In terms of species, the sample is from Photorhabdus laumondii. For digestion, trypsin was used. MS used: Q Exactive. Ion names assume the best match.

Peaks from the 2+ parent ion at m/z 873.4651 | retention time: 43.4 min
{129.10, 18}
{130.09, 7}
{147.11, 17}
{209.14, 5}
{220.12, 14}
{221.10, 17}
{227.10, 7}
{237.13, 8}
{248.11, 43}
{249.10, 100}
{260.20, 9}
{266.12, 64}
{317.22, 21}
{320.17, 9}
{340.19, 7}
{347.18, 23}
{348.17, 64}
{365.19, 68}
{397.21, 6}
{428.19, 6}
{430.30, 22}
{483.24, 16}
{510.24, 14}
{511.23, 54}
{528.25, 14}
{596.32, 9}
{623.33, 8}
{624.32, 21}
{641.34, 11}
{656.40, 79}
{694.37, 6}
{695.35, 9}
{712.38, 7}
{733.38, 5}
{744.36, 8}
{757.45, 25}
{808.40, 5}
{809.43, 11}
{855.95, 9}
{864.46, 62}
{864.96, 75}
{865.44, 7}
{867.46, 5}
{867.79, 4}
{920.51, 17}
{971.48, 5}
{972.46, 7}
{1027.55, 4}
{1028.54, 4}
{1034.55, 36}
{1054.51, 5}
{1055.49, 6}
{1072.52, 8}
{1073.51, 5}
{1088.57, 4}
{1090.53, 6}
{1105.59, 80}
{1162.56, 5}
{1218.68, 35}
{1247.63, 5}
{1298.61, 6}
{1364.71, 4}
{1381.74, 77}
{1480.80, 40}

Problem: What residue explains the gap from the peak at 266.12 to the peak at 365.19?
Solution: The gap comes to 99.07. The residue that fits is valine (V), residue mass 99.07.

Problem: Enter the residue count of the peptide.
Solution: It contains 15 residues.

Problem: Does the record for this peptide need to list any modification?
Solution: Nope.

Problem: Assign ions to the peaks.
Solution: 147.11 y1 +K, 260.20 y2 +L, 317.22 y3 +G, 430.30 y4 +L, 656.40 y6 +PE, 757.45 y7 +T, 920.51 y8 +Y, 1034.55 y9 +N, 1105.59 y10 +A, 1218.68 y11 +I, 1381.74 y12 +Y, 1480.80 y13 +V, 809.43 y14^2 +H, 266.12 b2 +QH, 365.19 b3 +V, 528.25 b4 +Y, 641.34 b5 +I, 712.38 b6 +A, 1090.53 b9 +NYT, 129.10 y1-18, 130.09 y1-17, 1088.57 y10-17, 1364.71 y12-17, 248.11 b2-18, 249.10 b2-17, 347.18 b3-18, 348.17 b3-17, 511.23 b4-17, 623.33 b5-18, 624.32 b5-17, 694.37 b6-18, 695.35 b6-17, 971.48 b8-18, 972.46 b8-17, 1072.52 b9-18, 1073.51 b9-17, 1298.61 b11-18, 864.46 precursor-18^2, 864.96 precursor-17^2, 209.14 internal HV-28, 227.10 internal PE, 237.13 internal HV, 340.19 internal PEL, 397.21 internal PELG

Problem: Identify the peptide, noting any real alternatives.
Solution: QHVYIANYTPELGLK 99%